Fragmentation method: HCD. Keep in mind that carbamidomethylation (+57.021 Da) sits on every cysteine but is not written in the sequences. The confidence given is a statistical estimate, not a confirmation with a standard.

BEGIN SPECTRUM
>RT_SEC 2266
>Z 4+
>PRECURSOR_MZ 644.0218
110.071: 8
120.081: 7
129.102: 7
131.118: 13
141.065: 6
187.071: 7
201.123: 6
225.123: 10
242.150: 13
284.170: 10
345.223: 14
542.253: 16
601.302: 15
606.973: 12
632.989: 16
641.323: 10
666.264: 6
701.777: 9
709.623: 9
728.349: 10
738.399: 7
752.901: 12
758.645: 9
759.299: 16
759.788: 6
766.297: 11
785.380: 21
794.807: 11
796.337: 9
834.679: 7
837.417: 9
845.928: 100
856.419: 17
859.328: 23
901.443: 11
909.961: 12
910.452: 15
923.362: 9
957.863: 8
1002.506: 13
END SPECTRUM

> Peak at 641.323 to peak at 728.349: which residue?
The residue matching the gap of 87.026 is serine (S), residue mass 87.032.

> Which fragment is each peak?
Imm-H 110.071 | Imm-F 120.081 | y1-18 129.102 | b2 187.071 | y2 284.170 | y4 542.253 | y5 641.323 | b12^2 701.777 | y19^3 709.623 | y6 728.349 | y20^3 758.645 | b13^2 759.299 | y7 785.380 | b14^2 794.807 | y21^3 796.337 | y22^3 834.679 | y8 856.419 | b15^2 859.328 | b17^2 923.362 | b18-18^2 957.863

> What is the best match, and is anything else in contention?
ADLFDSHDDRDDDAEAGSVEEHK (prob. 99%)

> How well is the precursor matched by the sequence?
Using the theoretical m/z of 644.0219, one obtains an error of -0.2 ppm.

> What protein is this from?
Oxysterol-binding protein-related protein 9 (OSBPL9, Q96SU4), residues 350 to 372.